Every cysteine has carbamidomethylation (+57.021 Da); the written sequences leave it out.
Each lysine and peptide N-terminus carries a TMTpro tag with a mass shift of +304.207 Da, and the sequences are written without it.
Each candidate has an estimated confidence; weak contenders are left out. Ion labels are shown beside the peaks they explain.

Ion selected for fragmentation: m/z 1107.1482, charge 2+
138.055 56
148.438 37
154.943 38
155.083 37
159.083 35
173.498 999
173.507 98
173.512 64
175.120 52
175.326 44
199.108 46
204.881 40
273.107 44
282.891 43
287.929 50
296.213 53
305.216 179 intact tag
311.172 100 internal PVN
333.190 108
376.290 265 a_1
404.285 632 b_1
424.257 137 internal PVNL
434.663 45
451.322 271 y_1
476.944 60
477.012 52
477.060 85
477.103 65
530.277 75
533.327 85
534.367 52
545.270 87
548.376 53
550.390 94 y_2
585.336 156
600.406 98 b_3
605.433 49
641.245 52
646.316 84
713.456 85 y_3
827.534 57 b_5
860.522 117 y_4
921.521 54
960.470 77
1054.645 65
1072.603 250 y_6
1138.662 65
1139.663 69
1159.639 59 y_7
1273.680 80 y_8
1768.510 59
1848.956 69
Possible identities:
1) VPVNLLNSPDFYVK - 99%
Mods: only the fixed ones
Chemical formula: C92[13C]14H167N19[15N]4O27
From protein: Dual specificity protein kinase TTK (Ttk, P35761)
Residues: 270-283
Order taken from the database: P2-V3, N4-L5, P9-D10

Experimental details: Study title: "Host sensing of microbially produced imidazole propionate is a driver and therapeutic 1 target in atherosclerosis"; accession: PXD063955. Sample: Mus musculus. The digesting enzyme was trypsin. Fragment spectra were generated by HCD and measured on Orbitrap Fusion.